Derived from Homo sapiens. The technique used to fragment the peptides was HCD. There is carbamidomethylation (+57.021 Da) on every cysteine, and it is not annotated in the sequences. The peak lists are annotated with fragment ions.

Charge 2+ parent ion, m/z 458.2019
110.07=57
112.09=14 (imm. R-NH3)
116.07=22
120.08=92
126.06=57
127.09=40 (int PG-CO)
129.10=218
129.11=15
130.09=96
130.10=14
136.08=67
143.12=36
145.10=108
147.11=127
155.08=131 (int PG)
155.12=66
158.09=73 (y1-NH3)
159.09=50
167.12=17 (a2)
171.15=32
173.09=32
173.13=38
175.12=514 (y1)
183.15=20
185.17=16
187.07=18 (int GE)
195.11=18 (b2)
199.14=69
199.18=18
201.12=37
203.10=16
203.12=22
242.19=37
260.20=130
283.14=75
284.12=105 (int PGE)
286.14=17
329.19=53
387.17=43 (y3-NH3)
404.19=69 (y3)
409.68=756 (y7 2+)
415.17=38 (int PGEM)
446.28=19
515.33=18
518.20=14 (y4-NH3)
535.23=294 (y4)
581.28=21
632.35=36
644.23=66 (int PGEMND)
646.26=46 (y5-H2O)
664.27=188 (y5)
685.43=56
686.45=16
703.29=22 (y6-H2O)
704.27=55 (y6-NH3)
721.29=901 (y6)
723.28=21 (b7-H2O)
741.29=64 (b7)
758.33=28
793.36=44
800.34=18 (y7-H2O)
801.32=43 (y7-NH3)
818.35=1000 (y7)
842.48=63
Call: PPGEMNDR (0.99)
PTMs: none; Error: -2.6 ppm; Source protein: C3a anaphylatoxin chemotactic receptor (C3AR1, Q16581); Protein positions: 203-210; Organism: Homo sapiens; Precursor neutral mass: 914.389 Da